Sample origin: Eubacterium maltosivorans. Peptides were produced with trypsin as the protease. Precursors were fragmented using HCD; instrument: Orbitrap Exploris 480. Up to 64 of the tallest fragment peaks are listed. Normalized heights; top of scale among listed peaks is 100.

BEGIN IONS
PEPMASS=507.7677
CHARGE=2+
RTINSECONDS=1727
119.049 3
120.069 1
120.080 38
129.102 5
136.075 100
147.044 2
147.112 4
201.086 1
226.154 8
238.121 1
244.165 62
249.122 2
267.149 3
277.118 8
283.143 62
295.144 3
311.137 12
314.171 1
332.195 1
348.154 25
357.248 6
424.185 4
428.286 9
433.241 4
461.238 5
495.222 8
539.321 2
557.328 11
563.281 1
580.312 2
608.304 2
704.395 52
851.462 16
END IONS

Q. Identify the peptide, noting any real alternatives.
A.
- YFFEALPK (confident, 99%)

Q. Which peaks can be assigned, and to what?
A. 136.075 = Y immonium | 244.165 = y2 | 283.143 = a2 | 704.395 = y6 | 120.080 = F immonium | 348.154 = internal FEA | 851.462 = y7 | 311.137 = b2 | 557.328 = y5 | 428.286 = y4 | 226.154 = y2-H2O | 495.222 = internal FFEA | 277.118 = internal FE | 357.248 = y3 | 461.238 = internal FEAL | 129.102 = y1-H2O | 147.112 = y1 | 424.185 = internal FFE | 267.149 = internal FF-CO | 295.144 = internal FF | 539.321 = y5-H2O | 249.122 = internal FE-CO | 314.171 = internal EAL | 201.086 = internal EA

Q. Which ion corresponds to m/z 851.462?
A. You are looking at y7 at m/z 851.462, which corresponds to the last 7 residues (FFEALPK), charge 1+.

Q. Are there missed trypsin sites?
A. There are none.

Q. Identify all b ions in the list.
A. b2.

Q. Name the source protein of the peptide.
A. Pyruvate:ferredoxin oxidoreductase (nifJ, A0A4P9C5U9), residues 312 to 319.